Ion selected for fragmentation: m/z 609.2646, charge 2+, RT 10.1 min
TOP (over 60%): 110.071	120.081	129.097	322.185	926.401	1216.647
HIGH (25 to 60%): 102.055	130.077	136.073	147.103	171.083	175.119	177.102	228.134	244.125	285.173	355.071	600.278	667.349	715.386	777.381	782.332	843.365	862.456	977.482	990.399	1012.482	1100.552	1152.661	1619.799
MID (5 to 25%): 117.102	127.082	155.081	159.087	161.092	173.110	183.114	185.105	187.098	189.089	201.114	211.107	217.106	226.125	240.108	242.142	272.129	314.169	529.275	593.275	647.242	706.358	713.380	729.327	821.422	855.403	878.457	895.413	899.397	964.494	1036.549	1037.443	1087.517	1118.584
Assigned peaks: y1 at 175.119, y2 at 322.185, y4 at 600.278, y5 at 729.327, y6 at 843.365, y7 at 990.399, b2 at 228.134, y7-CH4SO at 926.401, b2-NH3 at 211.107, E immonium at 102.055, F immonium at 120.081, Y immonium at 136.073
Rank 1: VQM(ox)NEYDFR (confidence 99%)
Modifications: oxidation on M3; Theoretical neutral mass: 1216.5183 Da; Intensity explained: 25%; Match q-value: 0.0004; Neutral mass: 1216.515 Da

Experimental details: Protease for the digest: trypsin.